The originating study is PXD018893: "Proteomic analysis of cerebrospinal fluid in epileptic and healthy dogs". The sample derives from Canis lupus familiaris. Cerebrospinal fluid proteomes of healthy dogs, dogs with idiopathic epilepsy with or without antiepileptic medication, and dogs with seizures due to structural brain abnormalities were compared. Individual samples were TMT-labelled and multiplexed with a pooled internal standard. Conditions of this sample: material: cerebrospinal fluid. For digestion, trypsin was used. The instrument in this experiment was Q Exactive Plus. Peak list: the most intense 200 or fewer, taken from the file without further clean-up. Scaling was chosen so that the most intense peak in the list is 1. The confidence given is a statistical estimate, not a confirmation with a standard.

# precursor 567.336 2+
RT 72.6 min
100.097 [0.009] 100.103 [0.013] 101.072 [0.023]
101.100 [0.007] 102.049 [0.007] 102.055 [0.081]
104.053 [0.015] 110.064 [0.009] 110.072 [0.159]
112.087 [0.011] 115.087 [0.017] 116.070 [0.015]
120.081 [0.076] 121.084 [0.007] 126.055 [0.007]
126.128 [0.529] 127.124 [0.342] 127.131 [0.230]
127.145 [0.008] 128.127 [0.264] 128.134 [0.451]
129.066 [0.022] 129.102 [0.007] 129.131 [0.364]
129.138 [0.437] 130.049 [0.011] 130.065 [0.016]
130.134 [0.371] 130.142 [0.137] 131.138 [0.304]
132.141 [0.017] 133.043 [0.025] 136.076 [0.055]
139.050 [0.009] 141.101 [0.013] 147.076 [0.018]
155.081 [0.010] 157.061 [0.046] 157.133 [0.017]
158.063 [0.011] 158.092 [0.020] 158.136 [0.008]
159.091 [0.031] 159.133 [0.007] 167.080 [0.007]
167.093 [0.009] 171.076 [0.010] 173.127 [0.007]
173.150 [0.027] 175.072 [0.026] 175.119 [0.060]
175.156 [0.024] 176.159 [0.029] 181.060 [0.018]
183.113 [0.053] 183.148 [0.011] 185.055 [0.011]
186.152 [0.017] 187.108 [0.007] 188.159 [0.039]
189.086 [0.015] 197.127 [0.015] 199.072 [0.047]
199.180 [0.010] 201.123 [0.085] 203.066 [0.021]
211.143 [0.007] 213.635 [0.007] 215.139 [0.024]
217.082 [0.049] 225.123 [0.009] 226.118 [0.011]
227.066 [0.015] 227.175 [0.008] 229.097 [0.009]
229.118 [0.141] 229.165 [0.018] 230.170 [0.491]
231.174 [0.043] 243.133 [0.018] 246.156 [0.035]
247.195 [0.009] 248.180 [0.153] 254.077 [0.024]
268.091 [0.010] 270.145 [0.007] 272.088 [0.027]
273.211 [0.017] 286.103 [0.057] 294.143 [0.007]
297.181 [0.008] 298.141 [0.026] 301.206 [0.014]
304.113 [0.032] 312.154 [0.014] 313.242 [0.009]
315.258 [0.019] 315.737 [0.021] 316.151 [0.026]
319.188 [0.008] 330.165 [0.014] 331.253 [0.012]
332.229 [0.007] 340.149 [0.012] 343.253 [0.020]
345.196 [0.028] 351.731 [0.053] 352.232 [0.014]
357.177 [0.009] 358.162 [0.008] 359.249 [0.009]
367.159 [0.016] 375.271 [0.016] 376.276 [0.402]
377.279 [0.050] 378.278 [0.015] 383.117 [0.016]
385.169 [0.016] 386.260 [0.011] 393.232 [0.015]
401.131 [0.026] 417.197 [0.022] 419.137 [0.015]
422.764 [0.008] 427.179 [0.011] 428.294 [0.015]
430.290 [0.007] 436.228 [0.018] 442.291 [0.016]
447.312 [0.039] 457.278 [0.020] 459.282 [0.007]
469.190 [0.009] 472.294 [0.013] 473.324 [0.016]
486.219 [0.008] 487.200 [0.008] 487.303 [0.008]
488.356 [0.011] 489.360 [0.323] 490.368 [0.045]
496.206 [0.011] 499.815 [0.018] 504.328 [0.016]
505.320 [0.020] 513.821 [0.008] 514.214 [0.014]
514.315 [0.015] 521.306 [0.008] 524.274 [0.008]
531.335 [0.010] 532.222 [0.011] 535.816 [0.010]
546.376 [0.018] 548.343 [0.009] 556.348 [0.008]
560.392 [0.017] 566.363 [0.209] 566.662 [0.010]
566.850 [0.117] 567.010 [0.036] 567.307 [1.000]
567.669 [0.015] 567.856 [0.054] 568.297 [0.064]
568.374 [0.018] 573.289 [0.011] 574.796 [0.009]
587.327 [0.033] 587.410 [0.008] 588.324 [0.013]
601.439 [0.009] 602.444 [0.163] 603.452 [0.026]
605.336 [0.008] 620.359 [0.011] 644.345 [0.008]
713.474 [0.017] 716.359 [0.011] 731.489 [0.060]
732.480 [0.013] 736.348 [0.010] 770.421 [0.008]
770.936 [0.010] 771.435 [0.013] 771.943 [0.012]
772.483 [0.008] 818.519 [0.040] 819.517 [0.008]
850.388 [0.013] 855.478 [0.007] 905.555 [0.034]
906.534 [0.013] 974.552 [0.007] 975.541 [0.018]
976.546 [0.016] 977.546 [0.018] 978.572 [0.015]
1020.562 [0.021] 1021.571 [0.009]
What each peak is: 376.28 (y1 +K[TMT6plex]); 489.36 (y2 +L); 602.44 (y3 +L); 731.49 (y4 +E); 818.52 (y5 +S); 905.56 (y6 +S); 1020.56 (y7 +D); 229.12 (b2 +LD); 316.15 (b3 +S); 532.22 (b5 +SE); 359.25 (y1-NH3); 713.47 (y4-H2O); 298.14 (b3-H2O); 385.17 (b4-H2O); 514.21 (b5-H2O); 201.12 (a2); 286.10 (SSE-H2O internal); 304.11 (SSE internal); 312.15 (SEL-H2O internal); 330.17 (SEL internal); 417.20 (SSEL internal); 102.06 (imm. E); 230.17 (cleaved tag); 126.13 (reporter ion); 127.12 (reporter ion); 127.13 (reporter ion); 128.13 (reporter ion); 128.13 (reporter ion); 129.13 (reporter ion); 129.14 (reporter ion); 130.13 (reporter ion); 130.14 (reporter ion); 131.14 (reporter ion); 132.14 (reporter ion iso1); 231.17 (cleaved tag iso1); 377.28 (y1 iso1); 490.37 (y2 iso1); 603.45 (y3 iso1); 819.52 (y5 iso1); 1021.57 (y7 iso1)
Sequence: LDSSELLK[TMT6plex]
Confidence: 0.99
Calculated mass: 1132.6542 Da
Intensity explained: 58%
Cleavages seen: 7 of 7
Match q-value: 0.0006
Protein: Follistatin-related protein 1 (FSTL1, A0A8C0RGH3)
Protein positions: 402-409
Organism: Canis lupus
Order taken from the database: none